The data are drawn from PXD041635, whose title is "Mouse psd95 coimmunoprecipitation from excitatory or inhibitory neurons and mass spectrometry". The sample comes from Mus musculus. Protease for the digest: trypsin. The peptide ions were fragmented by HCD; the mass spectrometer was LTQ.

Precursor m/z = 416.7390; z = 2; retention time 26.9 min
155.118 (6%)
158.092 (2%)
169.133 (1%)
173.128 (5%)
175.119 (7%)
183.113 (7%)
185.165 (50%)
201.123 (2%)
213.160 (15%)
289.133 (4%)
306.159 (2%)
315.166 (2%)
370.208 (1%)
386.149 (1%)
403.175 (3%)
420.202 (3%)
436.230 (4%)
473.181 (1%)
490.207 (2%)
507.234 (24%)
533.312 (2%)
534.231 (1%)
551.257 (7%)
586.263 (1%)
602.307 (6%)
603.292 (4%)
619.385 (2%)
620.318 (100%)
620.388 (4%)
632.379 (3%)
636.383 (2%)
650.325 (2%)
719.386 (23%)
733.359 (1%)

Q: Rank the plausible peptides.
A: IVLSNMR (confidence 99%)

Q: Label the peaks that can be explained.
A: 158.092 (y1-NH3) | 173.128 (internal LS-CO) | 175.119 (y1) | 183.113 (internal LS-H2O) | 185.165 (a2) | 201.123 (internal LS) | 213.160 (b2) | 289.133 (y2-NH3) | 306.159 (y2) | 315.166 (internal LSN) | 403.175 (y3-NH3) | 420.202 (y3) | 490.207 (y4-NH3) | 507.234 (y4) | 602.307 (y5-H2O) | 603.292 (y5-NH3) | 620.318 (y5) | 719.386 (y6)

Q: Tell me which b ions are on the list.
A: b2.

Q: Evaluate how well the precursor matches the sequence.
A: Theoretical m/z 416.7391; mass error -0.3 ppm.

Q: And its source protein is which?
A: IQ motif and SEC7 domain-containing protein 1 (Iqsec1, Q8R0S2), residues 169 to 175.